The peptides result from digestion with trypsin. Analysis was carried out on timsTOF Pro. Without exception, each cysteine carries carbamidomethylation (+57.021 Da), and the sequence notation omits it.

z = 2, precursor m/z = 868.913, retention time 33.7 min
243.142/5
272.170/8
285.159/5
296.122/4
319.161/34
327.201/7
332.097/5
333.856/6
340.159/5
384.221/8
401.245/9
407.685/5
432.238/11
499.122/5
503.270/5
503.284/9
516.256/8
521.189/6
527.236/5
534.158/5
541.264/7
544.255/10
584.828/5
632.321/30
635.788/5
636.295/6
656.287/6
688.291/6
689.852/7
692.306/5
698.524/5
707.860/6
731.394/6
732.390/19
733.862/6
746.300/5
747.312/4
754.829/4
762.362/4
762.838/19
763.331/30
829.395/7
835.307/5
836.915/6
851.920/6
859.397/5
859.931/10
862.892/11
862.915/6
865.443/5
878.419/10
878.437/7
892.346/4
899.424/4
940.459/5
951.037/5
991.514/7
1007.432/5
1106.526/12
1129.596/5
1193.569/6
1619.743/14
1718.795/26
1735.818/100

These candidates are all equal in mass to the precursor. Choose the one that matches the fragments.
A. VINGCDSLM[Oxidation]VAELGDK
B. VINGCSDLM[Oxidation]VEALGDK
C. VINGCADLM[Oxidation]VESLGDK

(B)

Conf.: confident, 99%
Ions assigned: 319.16 = y3 +GDK, 432.24 = y4 +L, 503.28 = y5 +A, 632.32 = y6 +E, 731.39 = y7 +V, 878.44 = y8 +M[Oxidation], 991.51 = y9 +L, 1106.53 = y10 +D, 1193.57 = y11 +S, 762.84 = y14(2+) +NGC, 327.20 = b3 +VIN, 384.22 = b4 +G, 544.26 = b5 +C, 746.30 = b7 +SD, 859.40 = b8 +L, 1619.74 = y15-18, 527.24 = b5-17, 516.26 = a5, 836.92 = prec-64(2+)